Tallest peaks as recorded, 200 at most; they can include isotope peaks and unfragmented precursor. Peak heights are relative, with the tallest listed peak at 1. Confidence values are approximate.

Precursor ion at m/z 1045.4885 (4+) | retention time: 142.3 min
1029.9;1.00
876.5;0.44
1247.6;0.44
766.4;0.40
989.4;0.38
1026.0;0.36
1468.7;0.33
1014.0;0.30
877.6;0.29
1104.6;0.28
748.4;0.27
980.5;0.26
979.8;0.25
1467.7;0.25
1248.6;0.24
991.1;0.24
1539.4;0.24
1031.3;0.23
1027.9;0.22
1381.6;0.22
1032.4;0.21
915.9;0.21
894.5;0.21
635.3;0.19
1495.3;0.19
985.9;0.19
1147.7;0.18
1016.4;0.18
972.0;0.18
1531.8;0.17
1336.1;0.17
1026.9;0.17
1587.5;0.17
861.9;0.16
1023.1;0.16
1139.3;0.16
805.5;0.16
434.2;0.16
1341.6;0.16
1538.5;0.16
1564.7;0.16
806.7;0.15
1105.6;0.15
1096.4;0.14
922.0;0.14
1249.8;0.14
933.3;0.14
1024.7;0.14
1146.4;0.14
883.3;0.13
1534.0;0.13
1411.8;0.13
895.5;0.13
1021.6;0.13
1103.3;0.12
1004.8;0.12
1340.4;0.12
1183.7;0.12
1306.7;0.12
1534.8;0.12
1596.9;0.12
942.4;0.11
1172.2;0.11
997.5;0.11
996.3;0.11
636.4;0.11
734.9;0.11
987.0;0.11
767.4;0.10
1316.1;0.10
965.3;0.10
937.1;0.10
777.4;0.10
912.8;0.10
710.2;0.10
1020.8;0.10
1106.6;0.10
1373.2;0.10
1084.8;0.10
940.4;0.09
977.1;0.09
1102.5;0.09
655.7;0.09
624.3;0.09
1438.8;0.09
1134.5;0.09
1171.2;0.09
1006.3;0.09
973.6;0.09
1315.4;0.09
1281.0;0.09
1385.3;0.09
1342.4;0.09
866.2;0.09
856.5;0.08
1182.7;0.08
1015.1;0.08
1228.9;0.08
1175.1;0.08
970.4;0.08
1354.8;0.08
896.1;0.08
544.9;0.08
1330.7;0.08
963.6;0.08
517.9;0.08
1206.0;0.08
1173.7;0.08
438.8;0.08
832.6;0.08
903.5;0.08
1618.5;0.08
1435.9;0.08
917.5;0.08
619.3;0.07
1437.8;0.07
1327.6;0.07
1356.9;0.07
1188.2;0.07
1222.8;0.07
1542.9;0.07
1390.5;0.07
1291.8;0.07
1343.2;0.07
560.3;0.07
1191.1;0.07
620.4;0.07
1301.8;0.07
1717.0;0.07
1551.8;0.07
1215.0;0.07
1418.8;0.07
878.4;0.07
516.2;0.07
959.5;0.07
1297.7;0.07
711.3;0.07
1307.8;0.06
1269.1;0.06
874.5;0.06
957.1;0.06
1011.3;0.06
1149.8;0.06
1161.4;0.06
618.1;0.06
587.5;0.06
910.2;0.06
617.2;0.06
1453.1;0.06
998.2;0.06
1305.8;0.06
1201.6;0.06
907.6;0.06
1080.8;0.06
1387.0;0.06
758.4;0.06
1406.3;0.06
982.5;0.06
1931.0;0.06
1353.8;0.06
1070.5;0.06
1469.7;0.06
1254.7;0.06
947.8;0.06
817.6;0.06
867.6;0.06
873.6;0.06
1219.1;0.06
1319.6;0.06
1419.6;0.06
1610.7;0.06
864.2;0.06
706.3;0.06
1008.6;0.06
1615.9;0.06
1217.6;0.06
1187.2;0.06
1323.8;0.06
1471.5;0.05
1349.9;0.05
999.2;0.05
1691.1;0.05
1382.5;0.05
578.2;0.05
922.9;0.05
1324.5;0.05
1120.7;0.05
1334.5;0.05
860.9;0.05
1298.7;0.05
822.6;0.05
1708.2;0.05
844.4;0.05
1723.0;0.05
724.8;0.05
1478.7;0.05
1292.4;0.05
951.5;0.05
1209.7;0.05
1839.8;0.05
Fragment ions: {"619.3": "y5", "766.4": "y6 +F", "894.5": "y7 +Q", "1247.6": "y10 +TDH", "624.3": "y10++", "1467.7": "y12 +GY", "972.0": "y16++", "1102.5": "y18++ +NF", "1171.2": "y19++ +H", "1437.8": "y23++", "1538.5": "y25++ +SN", "1026.0": "y25+++", "434.2": "b1 +(+304.21)-E", "578.2": "b3 +GS", "635.3": "b4 +G", "748.4": "b5 +I", "805.5": "b6 +G", "876.5": "b7 +A", "989.4": "b8 +I", "1104.6": "b9 +D", "1305.8": "b11 +SN", "1418.8": "b12 +L", "1385.3": "b23++", "560.3": "b3-H2O", "1173.7": "b10-H2O", "777.4": "a6", "636.4": "b4 iso1", "767.4": "y6 iso1", "877.6": "b7 iso1", "895.5": "y7 iso1", "1105.6": "b9 iso1", "1248.6": "y10 iso1", "1419.6": "b12 iso1"}
Candidates, best first:
* (+304.21)-EGSGIGAIDSNLDW(+31.99)SHNFTNM(+15.99)LGYTDHQFTELTR | 80%
Observed mass: 4177.925 Da

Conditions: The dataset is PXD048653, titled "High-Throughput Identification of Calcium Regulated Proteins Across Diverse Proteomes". Sample from Homo sapiens. Recorded for this sample: strain: HEK293T; material: cell lysate, soluble fraction after heating; treatment: thermal gradient 42-62 °C (PISA); fraction: 3. The peptides come from proteins digested with trypsin. Peptides were fragmented with CID and the spectra were recorded on Orbitrap Eclipse. Fragment masses are of low resolution, good to about 0.5 m/z.